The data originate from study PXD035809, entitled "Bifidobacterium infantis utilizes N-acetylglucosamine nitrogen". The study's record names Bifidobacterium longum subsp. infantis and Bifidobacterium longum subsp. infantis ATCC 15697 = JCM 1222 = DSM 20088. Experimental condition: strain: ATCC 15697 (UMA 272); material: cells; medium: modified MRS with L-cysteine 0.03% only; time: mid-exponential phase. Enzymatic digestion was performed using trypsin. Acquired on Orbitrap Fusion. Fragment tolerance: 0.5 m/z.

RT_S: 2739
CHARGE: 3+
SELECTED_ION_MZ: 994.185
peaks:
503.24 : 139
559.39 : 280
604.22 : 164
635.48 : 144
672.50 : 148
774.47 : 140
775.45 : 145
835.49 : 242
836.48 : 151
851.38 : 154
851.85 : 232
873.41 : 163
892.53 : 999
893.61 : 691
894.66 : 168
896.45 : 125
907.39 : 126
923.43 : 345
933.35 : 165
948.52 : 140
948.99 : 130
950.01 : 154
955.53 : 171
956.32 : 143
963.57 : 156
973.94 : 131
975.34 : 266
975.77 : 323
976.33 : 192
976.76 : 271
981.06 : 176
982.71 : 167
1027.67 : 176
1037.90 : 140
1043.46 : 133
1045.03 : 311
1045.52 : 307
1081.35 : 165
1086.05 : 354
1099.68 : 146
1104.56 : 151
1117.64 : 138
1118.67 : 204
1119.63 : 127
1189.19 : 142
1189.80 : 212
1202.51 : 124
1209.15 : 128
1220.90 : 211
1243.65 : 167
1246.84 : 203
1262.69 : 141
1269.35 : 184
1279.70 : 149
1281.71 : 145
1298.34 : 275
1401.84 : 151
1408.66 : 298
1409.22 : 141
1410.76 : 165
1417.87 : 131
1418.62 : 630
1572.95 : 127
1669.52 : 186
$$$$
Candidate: VEDFLGIDNLYEPANTALIGYLNNAIK, 0.90
Formula: C136H210N32O43
Calculated monoisotopic mass: 2979.5230 Da
Intensity explained: 41%
Backbone bonds with an ion: 12 of 26
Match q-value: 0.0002
Source protein: Protein translocase subunit SecA (secA, B7GQH1)
Peak labels: y5 at 559.39, y6 at 672.50, y7 at 835.49, y8 at 892.53, y10 at 1118.67, y11 at 1189.80, y15 at 1572.95, y16^2+ at 851.38, y17^2+ at 933.35, y20^2+ at 1104.56, y22^2+ at 1189.19, b5 at 604.22, b7 at 774.47, b11 at 1279.70, b12 at 1408.66, b16^2+ at 896.45, b19^2+ at 1045.03, b26^2+ at 1417.87, b17-18^2+ at 923.43, y7 iso1 at 836.48, y8 iso1 at 893.61, y10 iso1 at 1119.63